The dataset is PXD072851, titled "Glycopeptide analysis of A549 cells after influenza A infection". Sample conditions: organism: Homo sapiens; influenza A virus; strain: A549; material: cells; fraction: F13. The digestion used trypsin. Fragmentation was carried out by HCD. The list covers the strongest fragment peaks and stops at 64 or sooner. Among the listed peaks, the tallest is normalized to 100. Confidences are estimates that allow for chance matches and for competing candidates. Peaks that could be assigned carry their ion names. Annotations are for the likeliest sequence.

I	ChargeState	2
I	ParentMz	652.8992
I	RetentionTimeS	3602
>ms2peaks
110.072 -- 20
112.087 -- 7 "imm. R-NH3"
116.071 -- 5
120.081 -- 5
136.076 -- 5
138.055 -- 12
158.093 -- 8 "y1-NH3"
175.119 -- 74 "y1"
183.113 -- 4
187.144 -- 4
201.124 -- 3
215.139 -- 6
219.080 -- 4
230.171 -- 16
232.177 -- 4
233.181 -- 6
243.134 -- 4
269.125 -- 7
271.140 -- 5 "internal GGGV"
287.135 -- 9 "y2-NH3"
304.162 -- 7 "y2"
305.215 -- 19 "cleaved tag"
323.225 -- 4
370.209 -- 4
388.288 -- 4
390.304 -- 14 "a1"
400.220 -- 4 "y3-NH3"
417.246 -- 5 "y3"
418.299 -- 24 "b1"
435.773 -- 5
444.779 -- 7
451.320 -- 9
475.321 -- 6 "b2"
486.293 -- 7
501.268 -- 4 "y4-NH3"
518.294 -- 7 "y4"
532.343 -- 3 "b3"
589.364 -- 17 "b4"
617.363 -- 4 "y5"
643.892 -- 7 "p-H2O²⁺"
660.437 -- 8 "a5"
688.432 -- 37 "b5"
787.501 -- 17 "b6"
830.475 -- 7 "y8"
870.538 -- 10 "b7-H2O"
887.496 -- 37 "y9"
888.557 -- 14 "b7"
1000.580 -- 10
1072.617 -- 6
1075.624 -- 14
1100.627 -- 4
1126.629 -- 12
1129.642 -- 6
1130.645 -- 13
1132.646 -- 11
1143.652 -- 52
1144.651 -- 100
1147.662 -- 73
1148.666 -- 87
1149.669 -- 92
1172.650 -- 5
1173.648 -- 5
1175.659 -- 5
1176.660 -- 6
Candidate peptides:
- (tmtpro)-LGGGVVTIER 0.99
Modifications: a TMTpro tag on the N-terminus
Chemical formula: C51[13C]7H102N14[15N]2O17
Monoisotopic mass: 1303.7784 Da
Intensity explained: 35%
Residues whose order the peaks leave open: none